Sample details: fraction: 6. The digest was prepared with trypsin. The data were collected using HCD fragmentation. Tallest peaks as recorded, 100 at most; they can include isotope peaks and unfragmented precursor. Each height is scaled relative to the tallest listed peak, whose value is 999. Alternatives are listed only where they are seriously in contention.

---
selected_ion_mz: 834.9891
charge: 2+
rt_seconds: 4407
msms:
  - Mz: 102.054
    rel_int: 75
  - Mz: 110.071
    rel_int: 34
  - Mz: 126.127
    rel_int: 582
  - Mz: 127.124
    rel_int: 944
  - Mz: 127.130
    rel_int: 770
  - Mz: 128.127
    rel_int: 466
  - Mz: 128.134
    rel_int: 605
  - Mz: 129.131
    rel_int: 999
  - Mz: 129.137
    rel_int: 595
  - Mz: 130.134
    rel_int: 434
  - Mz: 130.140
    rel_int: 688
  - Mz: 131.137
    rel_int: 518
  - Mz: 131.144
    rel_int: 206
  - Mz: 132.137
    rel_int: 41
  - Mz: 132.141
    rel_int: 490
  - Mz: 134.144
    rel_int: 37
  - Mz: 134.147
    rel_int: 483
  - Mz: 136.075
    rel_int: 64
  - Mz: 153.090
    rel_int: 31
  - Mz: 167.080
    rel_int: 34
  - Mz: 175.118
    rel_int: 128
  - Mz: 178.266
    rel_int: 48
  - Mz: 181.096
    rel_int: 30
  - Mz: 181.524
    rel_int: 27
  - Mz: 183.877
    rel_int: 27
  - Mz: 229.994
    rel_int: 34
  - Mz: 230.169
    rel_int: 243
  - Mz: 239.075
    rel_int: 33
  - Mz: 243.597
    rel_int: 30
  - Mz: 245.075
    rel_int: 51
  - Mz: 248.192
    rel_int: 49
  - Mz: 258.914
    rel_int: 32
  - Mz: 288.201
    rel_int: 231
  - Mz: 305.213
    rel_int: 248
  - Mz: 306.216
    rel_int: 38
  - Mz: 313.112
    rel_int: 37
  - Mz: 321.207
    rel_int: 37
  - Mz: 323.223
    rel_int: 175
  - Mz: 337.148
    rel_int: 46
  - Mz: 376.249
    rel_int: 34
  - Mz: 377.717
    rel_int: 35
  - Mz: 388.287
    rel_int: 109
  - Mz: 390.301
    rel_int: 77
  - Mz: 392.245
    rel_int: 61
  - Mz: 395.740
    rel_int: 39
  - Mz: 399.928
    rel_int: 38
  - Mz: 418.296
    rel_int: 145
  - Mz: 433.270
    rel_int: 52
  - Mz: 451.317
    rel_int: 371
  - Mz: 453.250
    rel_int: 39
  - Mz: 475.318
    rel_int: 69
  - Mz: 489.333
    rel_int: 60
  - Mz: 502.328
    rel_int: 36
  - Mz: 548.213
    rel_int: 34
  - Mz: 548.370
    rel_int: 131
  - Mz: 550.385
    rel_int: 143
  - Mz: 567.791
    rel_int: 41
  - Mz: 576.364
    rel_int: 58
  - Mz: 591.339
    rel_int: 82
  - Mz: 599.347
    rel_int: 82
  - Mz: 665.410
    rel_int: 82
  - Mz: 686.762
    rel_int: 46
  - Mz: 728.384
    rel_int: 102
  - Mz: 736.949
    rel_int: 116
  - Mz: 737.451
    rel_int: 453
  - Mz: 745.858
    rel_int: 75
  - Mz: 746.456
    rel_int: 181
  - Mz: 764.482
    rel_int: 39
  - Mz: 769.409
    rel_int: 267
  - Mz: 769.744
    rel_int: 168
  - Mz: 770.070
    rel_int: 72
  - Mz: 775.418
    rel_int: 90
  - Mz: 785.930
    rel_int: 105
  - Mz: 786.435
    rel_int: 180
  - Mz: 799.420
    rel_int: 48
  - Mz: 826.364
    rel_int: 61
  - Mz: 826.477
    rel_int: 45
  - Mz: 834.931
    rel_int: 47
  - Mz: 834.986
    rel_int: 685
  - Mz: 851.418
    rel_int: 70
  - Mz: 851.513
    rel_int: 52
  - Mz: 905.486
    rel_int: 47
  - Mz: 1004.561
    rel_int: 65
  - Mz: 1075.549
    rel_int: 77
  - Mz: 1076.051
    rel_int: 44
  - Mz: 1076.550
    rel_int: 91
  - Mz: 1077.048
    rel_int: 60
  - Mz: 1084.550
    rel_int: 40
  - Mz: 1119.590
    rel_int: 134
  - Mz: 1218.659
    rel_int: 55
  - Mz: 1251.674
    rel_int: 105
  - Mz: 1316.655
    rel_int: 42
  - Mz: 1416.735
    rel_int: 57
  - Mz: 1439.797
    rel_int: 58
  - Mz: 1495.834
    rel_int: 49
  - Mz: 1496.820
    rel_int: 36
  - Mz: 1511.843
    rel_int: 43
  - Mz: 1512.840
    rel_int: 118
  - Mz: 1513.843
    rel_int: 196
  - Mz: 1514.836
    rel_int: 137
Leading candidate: [TMTpro]-IASNQSVDVK[TMTpro] (0.99)
Modified residues: a TMTpro tag on the N-terminus and a TMTpro tag on K10
Theoretical neutral mass: 1667.9703 Da
Error: -4.0 ppm
Share of listed intensity explained: 66%
Bond coverage: 8 of 9
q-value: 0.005
Neutral mass: 1667.964 Da
What each peak is: reporter at 129.13, reporter at 127.12, reporter at 127.13, reporter at 130.14, precursor^2 at 834.99, reporter at 128.13, reporter at 129.14, reporter at 126.13, reporter at 131.14, reporter at 132.14, reporter at 134.15, reporter at 128.13, reporter at 130.13, y1 at 451.32, whole tag at 305.21, reporter at 131.14, b1 at 418.30, y2 at 550.39, b8 at 1119.59, a3 at 548.37, y9 at 1251.67, y3 at 665.41, a1 at 390.30, b7 at 1004.56, b2 at 489.33, b3 at 576.36, b9 at 1218.66, y5 at 851.51, precursor-NH3^2 at 826.48, reporter at 132.14, y4 at 764.48, whole tag M+1 at 306.22, reporter at 134.14